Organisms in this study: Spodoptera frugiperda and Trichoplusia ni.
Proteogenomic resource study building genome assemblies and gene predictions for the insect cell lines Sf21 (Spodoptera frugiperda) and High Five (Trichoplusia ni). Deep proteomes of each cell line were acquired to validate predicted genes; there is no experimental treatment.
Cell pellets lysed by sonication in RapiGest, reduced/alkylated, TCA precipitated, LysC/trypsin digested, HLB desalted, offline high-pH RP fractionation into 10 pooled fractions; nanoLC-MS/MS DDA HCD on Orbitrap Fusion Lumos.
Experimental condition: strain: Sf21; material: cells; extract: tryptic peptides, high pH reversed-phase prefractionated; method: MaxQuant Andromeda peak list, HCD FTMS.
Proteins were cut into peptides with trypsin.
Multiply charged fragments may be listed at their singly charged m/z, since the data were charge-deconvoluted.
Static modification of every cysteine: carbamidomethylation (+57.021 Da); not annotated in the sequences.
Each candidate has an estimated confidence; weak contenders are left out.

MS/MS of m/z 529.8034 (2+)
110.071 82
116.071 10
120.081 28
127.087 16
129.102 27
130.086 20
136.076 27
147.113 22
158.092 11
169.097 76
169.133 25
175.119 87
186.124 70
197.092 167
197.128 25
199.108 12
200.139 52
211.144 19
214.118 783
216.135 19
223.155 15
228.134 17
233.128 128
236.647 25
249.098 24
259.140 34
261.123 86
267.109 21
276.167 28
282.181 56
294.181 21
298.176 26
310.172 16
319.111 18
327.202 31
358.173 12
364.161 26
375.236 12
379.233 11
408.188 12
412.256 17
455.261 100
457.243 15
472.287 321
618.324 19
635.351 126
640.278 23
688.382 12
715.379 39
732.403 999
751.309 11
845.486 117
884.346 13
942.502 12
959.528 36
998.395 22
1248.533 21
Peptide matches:
#1 VNLPYPVTR [very strong, 99%]
Mods: none
Mass error: +0.2 ppm
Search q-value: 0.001
Measured neutral mass: 1057.592 Da
Order taken from the database: none
What each peak is:
y6	732.403
b2	214.118
y4	472.287
b2-17	197.092
PY-28 internal	233.128
y5	635.351
y7	845.486
y4-17	455.261
y1	175.119
PY internal	261.123
a2	186.124
y6-17	715.379
y8	959.528
y2-17	259.140
b3	327.202
y2	276.167
Imm-Y	136.076
PVT internal	298.176
PV internal	197.128
PV-28 internal	169.133
y4(2+)	236.647
LP internal	211.144
y5-17	618.324
y4-17(2+)	228.134
b3-17	310.172
PYPV internal	457.243
y8-17	942.502
PYP internal	358.173
y3	375.236
y1-17	158.092